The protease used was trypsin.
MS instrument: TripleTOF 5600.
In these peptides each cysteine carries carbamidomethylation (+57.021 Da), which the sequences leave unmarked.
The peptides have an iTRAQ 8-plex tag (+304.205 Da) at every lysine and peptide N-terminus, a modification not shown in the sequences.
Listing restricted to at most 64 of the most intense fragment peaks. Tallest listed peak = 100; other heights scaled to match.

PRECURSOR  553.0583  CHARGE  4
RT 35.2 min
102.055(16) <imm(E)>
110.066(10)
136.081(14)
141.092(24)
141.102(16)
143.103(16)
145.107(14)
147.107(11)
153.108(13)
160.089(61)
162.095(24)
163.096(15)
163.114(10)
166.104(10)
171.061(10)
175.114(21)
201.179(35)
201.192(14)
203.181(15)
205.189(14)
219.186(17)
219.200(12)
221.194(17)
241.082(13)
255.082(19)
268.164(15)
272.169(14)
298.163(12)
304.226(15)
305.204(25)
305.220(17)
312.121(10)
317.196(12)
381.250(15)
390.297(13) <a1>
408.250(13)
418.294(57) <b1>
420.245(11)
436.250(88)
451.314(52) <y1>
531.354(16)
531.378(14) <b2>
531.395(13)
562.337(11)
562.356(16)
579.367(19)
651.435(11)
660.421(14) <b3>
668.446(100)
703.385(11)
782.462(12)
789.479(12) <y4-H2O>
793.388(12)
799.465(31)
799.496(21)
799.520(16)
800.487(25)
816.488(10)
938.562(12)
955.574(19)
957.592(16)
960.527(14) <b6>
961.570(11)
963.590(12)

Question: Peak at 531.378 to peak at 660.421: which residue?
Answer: With a residue mass of 129.043, glutamate (E) matches the gap of 129.043.

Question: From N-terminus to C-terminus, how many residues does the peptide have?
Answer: Number of residues: 14.

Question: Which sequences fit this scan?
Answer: LLEEGNIEEAEVQK (prob. 0.99)

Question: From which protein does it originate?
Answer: Oxysterol-binding protein-related protein 3 (Osbpl3, Q9DBS9), residues 784 to 797.

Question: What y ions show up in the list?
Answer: y1.